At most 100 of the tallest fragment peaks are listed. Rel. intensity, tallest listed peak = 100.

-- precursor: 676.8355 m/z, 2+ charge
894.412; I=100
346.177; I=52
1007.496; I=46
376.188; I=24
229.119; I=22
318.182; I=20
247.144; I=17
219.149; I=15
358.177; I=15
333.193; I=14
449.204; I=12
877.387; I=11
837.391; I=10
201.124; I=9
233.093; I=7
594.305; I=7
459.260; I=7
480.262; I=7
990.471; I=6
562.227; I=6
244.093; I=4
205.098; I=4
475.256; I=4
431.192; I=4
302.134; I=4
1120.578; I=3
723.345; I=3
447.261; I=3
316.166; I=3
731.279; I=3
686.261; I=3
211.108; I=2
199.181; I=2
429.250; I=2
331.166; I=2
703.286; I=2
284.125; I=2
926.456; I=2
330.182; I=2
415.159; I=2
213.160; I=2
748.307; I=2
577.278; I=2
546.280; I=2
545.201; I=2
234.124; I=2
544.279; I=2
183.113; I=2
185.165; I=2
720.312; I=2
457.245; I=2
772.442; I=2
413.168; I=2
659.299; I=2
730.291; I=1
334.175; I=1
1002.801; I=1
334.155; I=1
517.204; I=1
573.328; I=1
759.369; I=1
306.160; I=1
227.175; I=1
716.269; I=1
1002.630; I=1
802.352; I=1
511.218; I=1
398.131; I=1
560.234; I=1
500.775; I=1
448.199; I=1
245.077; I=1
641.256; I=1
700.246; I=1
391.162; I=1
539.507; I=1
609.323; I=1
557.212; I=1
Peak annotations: y2 at 333.193, y3 at 480.262, y4 at 594.305, y5 at 723.345, y6 at 837.391, y7 at 894.412, y8 at 1007.496, y9 at 1120.578, b2 at 233.093, b3 at 346.177, b4 at 459.260, b7 at 759.369, y2-NH3 at 316.166, y4-NH3 at 577.278, y7-NH3 at 877.387, y8-NH3 at 990.471, a2 at 205.098, a3 at 318.182, int. LL-CO at 199.181, int. LL at 227.175, int. NE at 244.093, int. FW-CO at 306.160, int. FW at 334.155, int. ENF at 391.162, int. GNEN at 415.159, int. NFW at 448.199
Putative peptide: [+27.9949]-GFLLGNENFWK
ID confidence: good
Modified residues: formylation on the N-terminus; Molecular formula: C65H89N15O17; Monoisotopic mass: 1351.6561 Da; Cleavages seen: 8 of 10; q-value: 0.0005; From protein: ARF guanine-nucleotide exchange factor 2 (GEA2, P39993); Residues: 1173-1183; Protein's organism: Saccharomyces cerevisiae; Order not shown by the fragments: G1-F2, W10-K11

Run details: The sample was prepared from Saccharomyces cerevisiae. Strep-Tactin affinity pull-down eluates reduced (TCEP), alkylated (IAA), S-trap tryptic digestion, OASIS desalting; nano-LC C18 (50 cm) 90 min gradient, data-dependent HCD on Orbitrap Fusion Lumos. The sample: material: affinity pull-down eluate. The proteins were cleaved with trypsin. Run on Orbitrap Fusion Lumos. Fragment m/z values are singly charged equivalents where a charge could be assigned, and as recorded otherwise.